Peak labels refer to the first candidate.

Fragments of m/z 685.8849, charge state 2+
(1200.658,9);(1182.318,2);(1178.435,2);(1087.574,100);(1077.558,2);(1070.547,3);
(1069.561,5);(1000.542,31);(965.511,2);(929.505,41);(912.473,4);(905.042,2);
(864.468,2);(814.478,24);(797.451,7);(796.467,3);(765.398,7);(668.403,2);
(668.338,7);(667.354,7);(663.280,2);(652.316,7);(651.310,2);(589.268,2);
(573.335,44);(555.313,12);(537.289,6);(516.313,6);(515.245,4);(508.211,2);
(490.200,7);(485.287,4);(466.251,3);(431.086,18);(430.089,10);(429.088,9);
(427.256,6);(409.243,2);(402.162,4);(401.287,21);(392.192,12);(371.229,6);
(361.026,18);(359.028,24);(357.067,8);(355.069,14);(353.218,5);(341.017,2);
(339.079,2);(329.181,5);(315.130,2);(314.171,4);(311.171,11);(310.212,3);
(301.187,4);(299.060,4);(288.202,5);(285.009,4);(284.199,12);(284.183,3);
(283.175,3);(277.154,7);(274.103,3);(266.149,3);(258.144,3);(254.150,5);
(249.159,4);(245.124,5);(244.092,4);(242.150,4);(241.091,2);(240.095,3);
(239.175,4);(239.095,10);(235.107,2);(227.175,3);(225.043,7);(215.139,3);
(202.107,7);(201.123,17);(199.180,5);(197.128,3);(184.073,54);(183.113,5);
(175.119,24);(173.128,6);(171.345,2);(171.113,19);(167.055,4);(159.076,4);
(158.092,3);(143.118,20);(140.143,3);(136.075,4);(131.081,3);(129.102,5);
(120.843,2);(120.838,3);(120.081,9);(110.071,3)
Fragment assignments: 175.119 y1 +R; 288.202 y2 +L; 401.287 y3 +L; 516.313 y4 +D; 573.335 y5 +G; 814.478 y7 +QL; 929.505 y8 +D; 1000.542 y9 +A; 1087.574 y10 +S; 1200.658 y11 +I; 171.113 b2 +GL; 284.199 b3 +I; 371.229 b4 +S; 158.092 y1-NH3; 668.403 y6-H2O; 796.467 y7-H2O; 797.451 y7-NH3; 912.473 y8-NH3; 1069.561 y10-H2O; 1070.547 y10-NH3; 353.218 b4-H2O; 143.118 a2; 131.081 internal SA-CO; 159.076 internal SA; 173.128 internal IS-CO; 183.113 internal IS-H2O; 199.180 internal LI-CO; 201.123 internal IS; 227.175 internal LI; 242.150 internal QL; 244.092 internal DQ; 274.103 internal SAD; 315.130 internal ADQ; 402.162 internal SADQ
Shortlist: {"GLISADQLGDLLR": "99%"}
Share of listed intensity explained: 53%
Bonds covered: 10 of 12
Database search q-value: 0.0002
Source protein: Myosin regulatory light chain cdc4 (A0A0F7SI73)
Residues: 24-36
Taxon: Phaffia rhodozyma
Measured neutral mass: 1369.755 Da
Order not fixed by the main ion series: G1-L2, Q7-L8

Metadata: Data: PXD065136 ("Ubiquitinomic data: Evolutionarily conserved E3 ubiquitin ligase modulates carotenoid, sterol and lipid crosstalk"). Sample species: Phaffia rhodozyma. Sample details: strain: CBS 6938; genotype: wild type; material: cells; time: 12 h culture; extract: K-ε-GG ubiquitin remnant peptide enrichment. Digestion was done with trypsin. Spectra from Q Exactive HF-X, fragmentation method HCD.